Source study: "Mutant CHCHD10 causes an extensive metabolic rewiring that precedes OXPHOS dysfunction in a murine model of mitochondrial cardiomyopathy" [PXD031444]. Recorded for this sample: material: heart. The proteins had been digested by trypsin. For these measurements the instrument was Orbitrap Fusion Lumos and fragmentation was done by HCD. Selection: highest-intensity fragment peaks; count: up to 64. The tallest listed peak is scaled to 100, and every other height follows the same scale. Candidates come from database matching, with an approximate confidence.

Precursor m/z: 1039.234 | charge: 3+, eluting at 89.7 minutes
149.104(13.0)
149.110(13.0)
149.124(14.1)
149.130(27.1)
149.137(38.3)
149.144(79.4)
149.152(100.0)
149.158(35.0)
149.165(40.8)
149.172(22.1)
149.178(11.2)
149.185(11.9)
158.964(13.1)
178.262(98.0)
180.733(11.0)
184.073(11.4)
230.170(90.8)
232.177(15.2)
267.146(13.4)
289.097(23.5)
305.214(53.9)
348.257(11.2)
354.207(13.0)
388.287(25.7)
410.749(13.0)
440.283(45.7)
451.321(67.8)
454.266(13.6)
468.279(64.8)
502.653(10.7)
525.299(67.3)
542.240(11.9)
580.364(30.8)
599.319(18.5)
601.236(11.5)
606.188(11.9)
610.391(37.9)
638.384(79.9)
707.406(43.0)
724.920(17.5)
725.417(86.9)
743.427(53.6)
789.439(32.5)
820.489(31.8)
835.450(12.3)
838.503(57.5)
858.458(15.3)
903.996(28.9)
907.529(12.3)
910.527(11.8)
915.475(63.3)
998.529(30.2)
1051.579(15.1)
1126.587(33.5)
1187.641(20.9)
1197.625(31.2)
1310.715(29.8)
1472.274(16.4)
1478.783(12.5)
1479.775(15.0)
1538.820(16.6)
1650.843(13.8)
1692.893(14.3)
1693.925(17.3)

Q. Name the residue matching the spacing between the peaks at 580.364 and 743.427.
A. The two peaks differ by 163.063; this matches tyrosine (Y), residue mass 163.063.

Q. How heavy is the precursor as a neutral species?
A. 3114.680 Da, the result of (m/z minus 1.00728) times 3.

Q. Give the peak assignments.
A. y1 451.321 | y2 580.364 | y3 743.427 | y4 858.458 | y5 915.475 | y7^2 724.920 | y8^2 789.439 | y9 1692.893 | b1 468.279 | b2 525.299 | b3 638.384 | b4 725.417 | b5 838.503 | b6 998.529 | b7 1126.587 | b8 1197.625 | b9 1310.715 | b11 1538.820 | y15-NH3^2 1187.641 | b4-H2O 707.406 | b5-H2O 820.489 | b12-NH3 1650.843 | a1 440.283 | a3 610.391 | internal C(+57.02)Q 289.097 | intact tag 305.214

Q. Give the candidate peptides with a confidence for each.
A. {"(+304.21)-YGISLC(+57.02)QAILDETK(+304.21)GDYEK(+304.21)": "99%"}

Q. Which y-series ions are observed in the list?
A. y1, y2, y3, y4, y5, y7, y8 and y9.

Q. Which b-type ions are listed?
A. b1, b2, b3, b4, b5, b6, b7, b8, b9 and b11.

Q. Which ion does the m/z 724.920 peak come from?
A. The annotation at m/z 724.920 is y7^2, which stands for the last 7 residues (TKGDYEK), charge 2+.